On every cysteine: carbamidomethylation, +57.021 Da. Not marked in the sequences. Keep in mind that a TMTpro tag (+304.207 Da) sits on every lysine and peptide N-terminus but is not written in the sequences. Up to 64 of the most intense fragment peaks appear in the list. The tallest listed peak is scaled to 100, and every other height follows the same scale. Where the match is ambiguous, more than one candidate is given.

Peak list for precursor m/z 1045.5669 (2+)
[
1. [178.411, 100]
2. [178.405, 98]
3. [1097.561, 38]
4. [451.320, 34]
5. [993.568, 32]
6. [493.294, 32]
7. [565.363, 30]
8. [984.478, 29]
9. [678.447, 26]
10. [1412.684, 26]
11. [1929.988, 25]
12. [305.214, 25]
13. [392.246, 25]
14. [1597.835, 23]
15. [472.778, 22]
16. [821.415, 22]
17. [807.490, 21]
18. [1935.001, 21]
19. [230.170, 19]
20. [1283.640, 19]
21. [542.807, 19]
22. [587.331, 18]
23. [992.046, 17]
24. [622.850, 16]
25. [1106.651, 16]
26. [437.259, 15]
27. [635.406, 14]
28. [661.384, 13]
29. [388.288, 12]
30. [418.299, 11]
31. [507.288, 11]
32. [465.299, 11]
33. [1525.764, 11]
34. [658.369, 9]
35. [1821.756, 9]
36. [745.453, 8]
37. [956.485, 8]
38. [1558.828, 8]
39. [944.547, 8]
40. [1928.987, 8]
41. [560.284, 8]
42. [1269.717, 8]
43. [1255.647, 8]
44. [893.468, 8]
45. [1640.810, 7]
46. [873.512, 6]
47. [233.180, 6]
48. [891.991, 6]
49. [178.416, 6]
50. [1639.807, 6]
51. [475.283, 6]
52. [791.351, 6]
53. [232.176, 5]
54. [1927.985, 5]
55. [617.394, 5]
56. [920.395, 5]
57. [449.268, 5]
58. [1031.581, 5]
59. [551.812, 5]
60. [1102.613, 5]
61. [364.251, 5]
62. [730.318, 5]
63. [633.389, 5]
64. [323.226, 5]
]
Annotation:
451.320: y1
565.363: y2
678.447: y3
807.490: y4
993.568: y5
1106.651: y6
1269.717: y7
1597.835: y10
392.246: b1
493.294: b2
661.384: b4
821.415: b5
984.478: b6
1097.561: b7
1283.640: b8
1412.684: b9
1525.764: b10
1639.807: b11
475.283: b2-H2O
364.251: a1
465.299: a2
633.389: a4
956.485: a6
1255.647: a8
791.351: int PACYLW
305.214: cleaved tag
1640.810: b11 M+1
Match: STPACYLWELNK
Confidence: 99%
Formula: C83[13C]14H150N18[15N]4O26S; Calculated mass: 2089.1163 Da; Error: +1.4 ppm; Intensity explained: 47%; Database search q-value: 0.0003; Precursor neutral mass: 2089.119 Da; Termini: one end was not made by the enzyme; Residues the ladder does not order: P3-A4

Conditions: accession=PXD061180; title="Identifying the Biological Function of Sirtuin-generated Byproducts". Origin (species): Homo sapiens. Recorded for this sample: strain: HCT116; material: cell lysate; extract: soluble fraction after 48-58 °C heat gradient; multiplexed treatments: water control, O-acetyl-ADP-ribose, ADP-ribose, nicotinamide, NAD, AMP (1 mM each). Proteins were proteolysed with trypsin. The mass spectrometer used was Orbitrap Fusion Lumos, with HCD as the fragmentation method.